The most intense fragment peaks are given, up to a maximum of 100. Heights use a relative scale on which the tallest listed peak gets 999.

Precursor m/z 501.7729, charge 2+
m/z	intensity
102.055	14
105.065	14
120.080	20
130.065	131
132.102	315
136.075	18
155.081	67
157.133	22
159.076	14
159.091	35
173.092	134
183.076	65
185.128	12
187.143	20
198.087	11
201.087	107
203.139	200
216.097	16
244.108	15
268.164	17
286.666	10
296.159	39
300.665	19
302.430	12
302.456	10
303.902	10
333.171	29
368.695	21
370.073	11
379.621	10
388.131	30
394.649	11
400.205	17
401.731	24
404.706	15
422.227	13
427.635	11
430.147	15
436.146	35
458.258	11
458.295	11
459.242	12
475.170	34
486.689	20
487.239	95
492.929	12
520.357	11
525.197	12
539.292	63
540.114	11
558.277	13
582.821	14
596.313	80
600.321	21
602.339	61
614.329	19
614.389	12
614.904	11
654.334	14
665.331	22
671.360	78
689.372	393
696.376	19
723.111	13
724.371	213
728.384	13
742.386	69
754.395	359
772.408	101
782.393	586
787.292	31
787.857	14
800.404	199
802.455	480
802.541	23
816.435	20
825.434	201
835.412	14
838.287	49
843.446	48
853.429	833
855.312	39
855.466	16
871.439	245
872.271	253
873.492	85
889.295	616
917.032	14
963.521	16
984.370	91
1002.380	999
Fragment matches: 132.102 is y_1+, 203.139 is y_2+, 602.339 is y_5+, 689.372 is y_6+, 802.455 is y_7+, 401.731 is y_7++, 873.492 is y_8+, 201.087 is b_2+, 614.329 is b_6+, 800.404 is b_7+, 871.439 is b_8+, 185.128 is y_2-H2O+, 671.360 is y_6-H2O+, 183.076 is b_2-H2O+, 296.159 is b_3-H2O+, 539.292 is b_5-H2O+, 596.313 is b_6-H2O+, 782.393 is b_7-H2O+, 853.429 is b_8-H2O+, 102.055 is a_1+, 173.092 is a_2+, 772.408 is a_7+, 843.446 is a_8+, 244.108 is int GW, 400.205 is int RGW, 487.239 is int SRGW, 159.091 is imm(W)
Call: EALSRGWAL
P(correct): 0.99
PTMs: none; Elemental formula: C45H71N13O13; Precursor error: +1.8 ppm; Matched intensity: 52%; Backbone bonds with an ion: 7 of 8; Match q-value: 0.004; Protein: Membrane-associated tyrosine- and threonine-specific cdc2-inhibitory kinase (PKMYT1, Q99640); Position in protein: 374-382; Measured neutral mass: 1001.531 Da; Stretches of unproven order: R5-G6

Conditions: Source species: Homo sapiens. Protease: none. Spectrometer: Orbitrap Fusion Lumos.